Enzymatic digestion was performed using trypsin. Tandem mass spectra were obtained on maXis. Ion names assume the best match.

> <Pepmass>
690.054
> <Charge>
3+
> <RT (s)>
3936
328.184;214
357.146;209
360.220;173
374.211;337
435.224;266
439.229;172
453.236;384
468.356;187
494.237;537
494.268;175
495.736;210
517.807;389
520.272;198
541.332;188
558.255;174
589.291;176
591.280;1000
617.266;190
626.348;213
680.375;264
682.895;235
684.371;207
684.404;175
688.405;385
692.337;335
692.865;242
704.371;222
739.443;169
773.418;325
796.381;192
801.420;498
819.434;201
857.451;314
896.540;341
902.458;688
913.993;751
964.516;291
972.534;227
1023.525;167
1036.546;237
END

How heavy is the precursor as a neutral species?
Using (m/z − 1.00728) × 3, the mass is 2067.140 Da.

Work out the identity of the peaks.
494.24,y4
591.28,y5 +P
704.37,y6 +L
964.52,y8 +FL
857.45,y15^2
913.99,y16^2 +I
468.36,b4
896.54,b8
682.90,b12^2
739.44,b13^2 +L
684.37,precursor-NH3^3

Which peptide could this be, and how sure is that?
KLILEDALHAFLLPSMEK
Chance of being right: 0.99

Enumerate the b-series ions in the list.
b4, b8, b12 and b13.

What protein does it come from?
Transcription elongation factor SPT6 homolog (SPT6, A8MS85), residues 653 to 670; number of other genes with the same peptide: 4.

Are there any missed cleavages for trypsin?
missed=1; after K1.

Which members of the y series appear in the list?
y4, y5, y6, y8, y15 and y16.